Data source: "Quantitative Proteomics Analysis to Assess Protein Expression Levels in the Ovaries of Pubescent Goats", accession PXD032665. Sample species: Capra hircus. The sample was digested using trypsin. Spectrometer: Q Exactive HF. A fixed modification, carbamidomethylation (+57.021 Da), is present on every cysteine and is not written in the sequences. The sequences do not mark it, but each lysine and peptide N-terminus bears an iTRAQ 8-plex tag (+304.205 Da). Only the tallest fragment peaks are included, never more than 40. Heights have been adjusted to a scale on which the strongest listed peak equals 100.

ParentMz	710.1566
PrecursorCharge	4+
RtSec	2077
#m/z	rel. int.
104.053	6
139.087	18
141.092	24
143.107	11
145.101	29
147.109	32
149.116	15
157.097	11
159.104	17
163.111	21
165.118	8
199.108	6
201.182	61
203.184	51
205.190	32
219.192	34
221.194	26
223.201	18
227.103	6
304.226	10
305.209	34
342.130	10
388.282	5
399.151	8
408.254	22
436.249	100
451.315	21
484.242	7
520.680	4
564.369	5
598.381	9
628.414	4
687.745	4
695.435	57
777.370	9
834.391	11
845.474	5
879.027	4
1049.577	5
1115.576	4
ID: MPEDGLSEDKKPFK [0.99]
PTMs: only the fixed ones | Elemental formula: C99[13C]28H209N29[15N]4O36S | Mass error: -3.8 ppm | Intensity explained: 39% | Order not fixed by the main ion series: P2-D4, L6-D9
Matched peaks: 104.053 is immonium M | 305.209 is tag ion | 342.130 is PED internal | 399.151 is PEDG internal | 408.254 is a1 | 436.249 is b1 | 451.315 is y1 | 520.680 is y5+++ | 564.369 is y4++ | 598.381 is y2 | 687.745 is y10+++ | 695.435 is y3 | 777.370 is b4 | 834.391 is b5